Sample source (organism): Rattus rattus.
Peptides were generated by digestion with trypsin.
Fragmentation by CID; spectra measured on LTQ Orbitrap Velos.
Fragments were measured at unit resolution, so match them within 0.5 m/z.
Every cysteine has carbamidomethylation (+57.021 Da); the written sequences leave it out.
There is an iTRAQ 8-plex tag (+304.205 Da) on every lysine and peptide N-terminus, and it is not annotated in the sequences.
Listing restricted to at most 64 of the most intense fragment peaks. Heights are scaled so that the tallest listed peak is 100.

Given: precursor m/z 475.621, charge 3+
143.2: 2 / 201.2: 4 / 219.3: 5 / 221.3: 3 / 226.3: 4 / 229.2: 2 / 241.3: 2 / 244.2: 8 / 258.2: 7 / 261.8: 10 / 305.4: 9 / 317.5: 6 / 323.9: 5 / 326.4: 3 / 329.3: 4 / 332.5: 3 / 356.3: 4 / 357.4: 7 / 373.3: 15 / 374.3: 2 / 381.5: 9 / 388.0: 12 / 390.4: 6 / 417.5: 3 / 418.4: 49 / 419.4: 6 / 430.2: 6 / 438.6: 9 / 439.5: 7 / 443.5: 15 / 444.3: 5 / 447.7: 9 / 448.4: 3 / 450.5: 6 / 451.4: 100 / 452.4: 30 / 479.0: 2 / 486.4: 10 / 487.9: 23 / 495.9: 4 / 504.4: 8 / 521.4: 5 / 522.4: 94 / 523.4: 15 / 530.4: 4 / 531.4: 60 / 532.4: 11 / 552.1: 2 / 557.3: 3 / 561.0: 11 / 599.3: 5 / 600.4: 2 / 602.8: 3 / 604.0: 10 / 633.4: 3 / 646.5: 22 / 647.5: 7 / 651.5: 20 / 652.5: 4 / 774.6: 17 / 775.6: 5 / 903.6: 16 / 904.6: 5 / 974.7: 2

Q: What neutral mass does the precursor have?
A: 1423.841 Da. Working: subtract the proton mass 1.00728 from the m/z, then multiply by 3.

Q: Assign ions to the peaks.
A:
- 451.4: y1 +K
- 226.3: y1^2
- 522.4: y2 +A
- 261.8: y2^2
- 651.5: y3 +E
- 447.7: y5^2 +DQ
- 418.4: b1 +L
- 531.4: b2 +L
- 646.5: b3 +D
- 774.6: b4 +Q
- 388.0: b4^2
- 903.6: b5 +E
- 974.7: b6 +A
- 487.9: b6^2
- 633.4: y3-H2O
- 381.5: y4-H2O^2
- 443.5: b5-H2O^2
- 419.4: b1 isotope
- 523.4: y2 isotope
- 532.4: b2 isotope
- 647.5: b3 isotope
- 652.5: y3 isotope
- 775.6: b4 isotope
- 904.6: b5 isotope

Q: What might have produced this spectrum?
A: LLDQEAK
Assignment confidence: 99%

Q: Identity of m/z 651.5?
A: The peak at m/z 651.5 is assigned to y3, which represents the last 3 residues (EAK), charge 1+.

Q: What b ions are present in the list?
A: b1, b2, b3, b4, b5 and b6.

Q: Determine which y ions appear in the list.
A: y1, y2, y3 and y5.